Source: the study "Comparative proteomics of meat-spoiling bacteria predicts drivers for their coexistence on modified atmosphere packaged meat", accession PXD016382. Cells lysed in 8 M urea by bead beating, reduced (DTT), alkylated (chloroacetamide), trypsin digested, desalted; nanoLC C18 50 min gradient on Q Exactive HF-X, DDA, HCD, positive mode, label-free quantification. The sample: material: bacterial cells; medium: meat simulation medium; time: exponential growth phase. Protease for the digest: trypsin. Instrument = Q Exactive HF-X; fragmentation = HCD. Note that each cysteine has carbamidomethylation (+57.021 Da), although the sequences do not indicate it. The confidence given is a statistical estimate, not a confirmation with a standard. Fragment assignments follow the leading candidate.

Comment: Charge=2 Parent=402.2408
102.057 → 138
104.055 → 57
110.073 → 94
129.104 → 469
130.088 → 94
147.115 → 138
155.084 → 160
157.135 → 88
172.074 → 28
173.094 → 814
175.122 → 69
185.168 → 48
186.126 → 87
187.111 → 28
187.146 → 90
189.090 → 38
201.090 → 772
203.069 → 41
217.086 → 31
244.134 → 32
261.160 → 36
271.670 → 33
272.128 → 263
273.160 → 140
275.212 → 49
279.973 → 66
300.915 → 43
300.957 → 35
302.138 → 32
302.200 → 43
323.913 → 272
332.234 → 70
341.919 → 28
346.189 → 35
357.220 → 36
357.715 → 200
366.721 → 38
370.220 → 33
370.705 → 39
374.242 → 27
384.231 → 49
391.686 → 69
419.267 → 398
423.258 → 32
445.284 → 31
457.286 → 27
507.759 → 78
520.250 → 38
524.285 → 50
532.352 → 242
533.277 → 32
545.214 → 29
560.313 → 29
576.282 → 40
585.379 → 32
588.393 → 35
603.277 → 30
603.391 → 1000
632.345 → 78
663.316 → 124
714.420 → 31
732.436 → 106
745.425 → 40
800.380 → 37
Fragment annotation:
147.115 → y1 +K
275.212 → y2 +K
332.234 → y3 +G
419.267 → y4 +S
532.352 → y5 +I
603.391 → y6 +A
302.200 → y6^2+
732.436 → y7 +E
366.721 → y7^2+
201.090 → b2 +AE
272.128 → b3 +A
129.104 → y1-H2O
130.088 → y1-NH3
585.379 → y6-H2O
714.420 → y7-H2O
357.715 → y7-H2O^2+
173.094 → a2
244.134 → a3
186.126 → GK internal
273.160 → SGK internal
102.057 → immonium E
Best candidate: AEAISGKK
Match probability: 0.99
PTMs: none
Calculated mass: 802.4549 Da
Precursor mass error: +15.1 ppm
Share of listed intensity explained: 69%
Cleavages seen: 7 of 7
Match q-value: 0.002
Precursor neutral mass: 802.467 Da
Specificity: one end was not made by the enzyme